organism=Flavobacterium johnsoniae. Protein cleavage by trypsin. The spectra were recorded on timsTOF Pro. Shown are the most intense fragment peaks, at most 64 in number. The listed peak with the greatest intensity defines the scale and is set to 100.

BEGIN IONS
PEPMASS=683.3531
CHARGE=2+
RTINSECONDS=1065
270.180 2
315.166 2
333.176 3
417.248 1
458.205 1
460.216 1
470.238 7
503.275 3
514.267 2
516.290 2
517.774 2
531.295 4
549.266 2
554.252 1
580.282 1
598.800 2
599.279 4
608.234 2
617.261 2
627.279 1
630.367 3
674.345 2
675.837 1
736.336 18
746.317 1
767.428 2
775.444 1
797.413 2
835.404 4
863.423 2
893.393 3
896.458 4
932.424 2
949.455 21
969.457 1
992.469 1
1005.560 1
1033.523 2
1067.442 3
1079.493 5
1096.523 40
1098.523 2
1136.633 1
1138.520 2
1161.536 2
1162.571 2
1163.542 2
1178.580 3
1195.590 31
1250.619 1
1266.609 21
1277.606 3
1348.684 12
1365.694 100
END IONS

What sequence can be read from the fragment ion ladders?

The precursor appears at m/z 683.3531 with charge 2+; its neutral mass is 1364.692 Da.

y series read C-terminus first; origin at water plus a proton (19.018):
y? 333.176: +314.158 = a gap that may be K + W (this step gives no order)
y? 470.238: +137.062 = H
y? 599.279: +129.041 = E
y? 736.336: +137.057 = H
y? 835.404: +99.068 = V
y? 949.455: +114.051 = N
y? 1096.523: +147.068 = F
y? 1195.590: +99.067 = V
y? 1266.609: +71.019 = A
End of the y ladder to MH+: 99.09 = V

b fragments, read from the N-terminus, starting with one proton (1.007):
b? 270.180: +269.173 = a gap that may be L/I + R (this step gives no order)
b? 417.248: +147.068 = F
b? 531.295: +114.047 = N
b? 630.367: +99.072 = V
b? 767.428: +137.061 = H
b? 896.458: +129.030 = E
b? 1033.523: +137.065 = H
b? 1162.571: +129.048 = E
Step from the last b ion to MH+ less water: 185.12 = a gap that may be G + K (this step gives no order)

The steps fix VAVFNVHEHE[gap 185.12], where a mass stands for residues that they leave open.

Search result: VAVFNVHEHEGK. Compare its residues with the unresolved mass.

GK weighs 185.116, for the gap of 185.12.
Whole peptide: calculated 1364.684 Da, measured 1364.692.

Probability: 0.99
Ions assigned: 270.180 -> b3+ | 315.166 -> y3-H2O+ | 333.176 -> y3+ | 417.248 -> b4+ | 470.238 -> y4+ | 514.267 -> b5-NH3+ | 531.295 -> b5+ | 599.279 -> y5+ | 630.367 -> b6+ | 674.345 -> precursor-H2O++ | 736.336 -> y6+ | 767.428 -> b7+ | 835.404 -> y7+ | 896.458 -> b8+ | 932.424 -> y8-NH3+ | 949.455 -> y8+ | 1033.523 -> b9+ | 1079.493 -> y9-NH3+ | 1096.523 -> y9+ | 1162.571 -> b10+ | 1178.580 -> y10-NH3+ | 1195.590 -> y10+ | 1266.609 -> y11+ | 1365.694 -> precursor+